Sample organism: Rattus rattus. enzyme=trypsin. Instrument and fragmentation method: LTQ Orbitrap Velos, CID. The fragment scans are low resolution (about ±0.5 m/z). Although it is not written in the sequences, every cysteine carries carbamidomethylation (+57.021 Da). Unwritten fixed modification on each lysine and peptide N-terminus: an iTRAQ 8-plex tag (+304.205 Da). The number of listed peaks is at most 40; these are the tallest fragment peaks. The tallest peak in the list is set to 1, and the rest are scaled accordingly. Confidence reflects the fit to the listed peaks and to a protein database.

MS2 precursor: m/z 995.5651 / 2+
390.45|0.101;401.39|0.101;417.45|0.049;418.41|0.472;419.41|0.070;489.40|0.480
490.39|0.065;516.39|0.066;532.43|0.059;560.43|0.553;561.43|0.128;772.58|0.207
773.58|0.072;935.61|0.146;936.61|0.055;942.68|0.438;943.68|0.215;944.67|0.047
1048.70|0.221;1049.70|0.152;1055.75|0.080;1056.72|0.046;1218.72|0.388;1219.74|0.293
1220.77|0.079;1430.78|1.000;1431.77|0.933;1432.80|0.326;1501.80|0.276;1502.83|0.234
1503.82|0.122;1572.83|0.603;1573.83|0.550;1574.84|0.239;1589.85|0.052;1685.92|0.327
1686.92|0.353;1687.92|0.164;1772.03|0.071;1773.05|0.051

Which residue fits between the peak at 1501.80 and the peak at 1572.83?
Here the gap is 71.03, a match for alanine (A) with its residue mass of 71.04.

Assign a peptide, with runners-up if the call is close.
1) IAAPDYIPTVEDILR - 99%

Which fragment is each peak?
| m/z | ion |
|---|---|
| 390.45 | a1 |
| 401.39 | y3 |
| 418.41 | b1 |
| 419.41 | b1 isotope |
| 489.40 | b2 |
| 490.39 | b2 isotope |
| 516.39 | y4 |
| 532.43 | a3 |
| 560.43 | b3 |
| 561.43 | b3 isotope |
| 772.58 | b5 |
| 773.58 | b5 isotope |
| 935.61 | b6 |
| 936.61 | b6 isotope |
| 942.68 | y8 |
| 943.68 | y8 isotope |
| 1048.70 | b7 |
| 1049.70 | b7 isotope |
| 1055.75 | y9 |
| 1056.72 | y9 isotope |
| 1218.72 | y10 |
| 1219.74 | y10 isotope |
| 1430.78 | y12 |
| 1431.77 | y12 isotope |
| 1501.80 | y13 |
| 1502.83 | y13 isotope |
| 1572.83 | y14 |
| 1573.83 | y14 isotope |
| 1589.85 | b12 |

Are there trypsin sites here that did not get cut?
None.

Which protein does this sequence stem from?
Guanine nucleotide-binding protein G(z) subunit alpha (Gnaz, P19627, Rattus norvegicus), residues 163 to 177.

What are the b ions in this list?
b1, b2, b3, b5, b6, b7 and b12.